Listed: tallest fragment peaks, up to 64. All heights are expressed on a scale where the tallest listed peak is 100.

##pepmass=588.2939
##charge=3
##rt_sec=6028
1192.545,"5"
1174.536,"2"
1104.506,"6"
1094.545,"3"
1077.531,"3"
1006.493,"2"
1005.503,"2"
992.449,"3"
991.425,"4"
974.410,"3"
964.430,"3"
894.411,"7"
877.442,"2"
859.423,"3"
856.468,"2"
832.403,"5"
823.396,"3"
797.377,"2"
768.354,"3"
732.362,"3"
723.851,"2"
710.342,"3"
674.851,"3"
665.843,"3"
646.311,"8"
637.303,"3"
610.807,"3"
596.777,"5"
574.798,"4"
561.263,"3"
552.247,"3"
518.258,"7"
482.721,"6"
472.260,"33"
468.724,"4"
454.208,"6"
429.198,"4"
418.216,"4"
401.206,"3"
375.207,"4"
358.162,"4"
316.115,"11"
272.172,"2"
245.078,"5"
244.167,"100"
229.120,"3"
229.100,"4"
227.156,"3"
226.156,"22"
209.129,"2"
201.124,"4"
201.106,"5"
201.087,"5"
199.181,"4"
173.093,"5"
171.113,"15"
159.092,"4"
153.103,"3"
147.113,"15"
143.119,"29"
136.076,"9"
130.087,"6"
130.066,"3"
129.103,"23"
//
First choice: VAEDLLIDGVLDPMPK, carrying a calcium ion in place of two protons (+37.947 Da) at an undetermined site (prob. 90%)
Peaks accounted for: 129.103 y1-H2O | 130.087 y1-NH3 | 143.119 a2 | 147.113 y1 | 153.103 b2-H2O | 171.113 b2 | 173.093 int. AE-CO | 201.087 int. AE | 201.106 int. PM-CO | 201.124 int. DL-CO | 226.156 y2-H2O | 229.100 int. PM | 229.120 int. DL | 244.167 y2 | 245.078 int. ED | 316.115 int. AED | 358.162 int. EDL | 375.207 y3 | 429.198 int. AEDL | 472.260 y4 | 665.843 y12-H2O^2+ | 674.851 y12^2+ | 723.851 y13-NH3^2+ | 732.362 y13^2+ | 823.396 y15-H2O^2+ | 832.403 y15^2+ | 856.468 y8 | 964.430 b9 | 991.425 y9-H2O | 1104.506 y10-H2O

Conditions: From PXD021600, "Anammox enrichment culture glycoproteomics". Species listed for the study: Candidatus Kuenenia stuttgartensis and Candidatus Brocadia sapporoensis. Experimental condition: material: enrichment culture biomass. Digestion was done with trypsin. The instrument was Q Exactive, and the fragmentation method was HCD.